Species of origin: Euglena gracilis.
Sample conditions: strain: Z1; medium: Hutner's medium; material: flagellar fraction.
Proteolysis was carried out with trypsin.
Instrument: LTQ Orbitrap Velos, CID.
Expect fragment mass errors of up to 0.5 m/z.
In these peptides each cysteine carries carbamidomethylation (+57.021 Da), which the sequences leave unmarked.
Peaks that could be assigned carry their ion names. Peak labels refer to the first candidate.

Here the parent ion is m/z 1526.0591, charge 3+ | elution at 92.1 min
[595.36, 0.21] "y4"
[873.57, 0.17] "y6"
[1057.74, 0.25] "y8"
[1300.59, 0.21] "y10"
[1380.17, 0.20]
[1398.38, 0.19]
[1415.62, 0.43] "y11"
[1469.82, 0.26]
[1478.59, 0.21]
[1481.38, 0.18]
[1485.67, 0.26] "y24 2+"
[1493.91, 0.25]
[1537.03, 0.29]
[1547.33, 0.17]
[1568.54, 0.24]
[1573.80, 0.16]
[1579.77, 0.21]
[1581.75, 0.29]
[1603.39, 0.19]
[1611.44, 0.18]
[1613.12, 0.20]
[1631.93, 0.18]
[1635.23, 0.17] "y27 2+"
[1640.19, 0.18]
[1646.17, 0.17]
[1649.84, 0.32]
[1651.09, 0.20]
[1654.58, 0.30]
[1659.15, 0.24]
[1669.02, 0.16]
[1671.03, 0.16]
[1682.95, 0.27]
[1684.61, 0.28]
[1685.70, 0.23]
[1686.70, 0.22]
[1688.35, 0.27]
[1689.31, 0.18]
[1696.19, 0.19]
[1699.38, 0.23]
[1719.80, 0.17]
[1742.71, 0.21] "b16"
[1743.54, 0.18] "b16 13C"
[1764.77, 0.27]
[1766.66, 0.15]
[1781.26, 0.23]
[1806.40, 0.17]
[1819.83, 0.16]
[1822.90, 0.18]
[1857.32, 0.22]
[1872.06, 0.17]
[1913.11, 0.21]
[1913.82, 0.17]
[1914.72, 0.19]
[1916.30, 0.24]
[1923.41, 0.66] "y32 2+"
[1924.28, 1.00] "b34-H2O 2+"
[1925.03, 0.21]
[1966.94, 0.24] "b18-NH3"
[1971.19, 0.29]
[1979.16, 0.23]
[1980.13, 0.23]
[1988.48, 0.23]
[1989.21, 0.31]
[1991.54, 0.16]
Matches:
* VSDTVVEPYNTTLSVHQLVENADEVM(+15.99)CIDNEALYDICFR picked at isotope +1 0.65
* VSDTVVEPYN(+0.98)TTLSVHQLVENADEVM(+15.99)CIDNEALYDICFR 0.20
* none of these 0.15
Protein match: Tubulin beta chain (Q9AQV5)
Position in protein: 175-213
Neutral mass: 4575.155 Da (M+1 peak)